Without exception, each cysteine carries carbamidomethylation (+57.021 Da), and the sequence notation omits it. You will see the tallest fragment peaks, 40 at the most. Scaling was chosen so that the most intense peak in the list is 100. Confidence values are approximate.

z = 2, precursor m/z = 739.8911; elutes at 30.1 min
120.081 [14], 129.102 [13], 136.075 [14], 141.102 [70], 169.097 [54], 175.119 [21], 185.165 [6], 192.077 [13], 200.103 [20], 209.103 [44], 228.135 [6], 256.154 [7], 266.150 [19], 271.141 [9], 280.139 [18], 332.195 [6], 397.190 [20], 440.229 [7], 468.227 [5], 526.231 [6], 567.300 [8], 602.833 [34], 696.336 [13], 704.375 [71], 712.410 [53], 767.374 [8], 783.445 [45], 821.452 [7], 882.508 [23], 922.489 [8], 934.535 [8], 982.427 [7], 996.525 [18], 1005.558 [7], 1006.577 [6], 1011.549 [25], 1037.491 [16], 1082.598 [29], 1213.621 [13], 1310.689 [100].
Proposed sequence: APPMAEVAPGQGVVR
ID confidence: high
Modified residues: none | Calculated mass: 1477.7711 Da | Error: -2.4 ppm | Protein: Flagellar motor protein (MXAN_4440, Q1D412) | Position in protein: 153-167 | Organism: Myxococcus xanthus
Ion assignments:
120.081 [14] <n/a>, 129.102 [13] <n/a>, 136.075 [14] <n/a>, 141.102 [70] <a2>, 169.097 [54] <b2>, 175.119 [21] <y1>, 185.165 [6] <n/a>, 192.077 [13] <n/a>, 200.103 [20] <n/a>, 209.103 [44] <n/a>, 228.135 [6] <n/a>, 256.154 [7] <n/a>, 266.150 [19] <b3>, 271.141 [9] <n/a>, 280.139 [18] <n/a>, 332.195 [6] <n/a>, 397.190 [20] <b4>, 440.229 [7] <a5>, 468.227 [5] <b5>, 526.231 [6] <PPMAE internal>, 567.300 [8] <n/a>, 602.833 [34] <n/a>, 696.336 [13] <b7>, 704.375 [71] <y14^2>, 712.410 [53] <y7>, 767.374 [8] <b8>, 783.445 [45] <y8>, 821.452 [7] <n/a>, 882.508 [23] <y9>, 922.489 [8] <n/a>, 934.535 [8] <n/a>, 982.427 [7] <n/a>, 996.525 [18] <n/a>, 1005.558 [7] <n/a>, 1006.577 [6] <n/a>, 1011.549 [25] <y10>, 1037.491 [16] <n/a>, 1082.598 [29] <y11>, 1213.621 [13] <n/a>, 1310.689 [100] <y13>.

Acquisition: Sample from Myxococcus xanthus DK 1622. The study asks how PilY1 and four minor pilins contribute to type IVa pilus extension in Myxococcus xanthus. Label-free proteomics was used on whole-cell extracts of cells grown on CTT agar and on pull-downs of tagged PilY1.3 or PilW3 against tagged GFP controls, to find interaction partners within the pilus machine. Recorded for this sample: strain: DK1622 derivative. Cleavage enzyme: trypsin. Mass spectrometer: Q Exactive.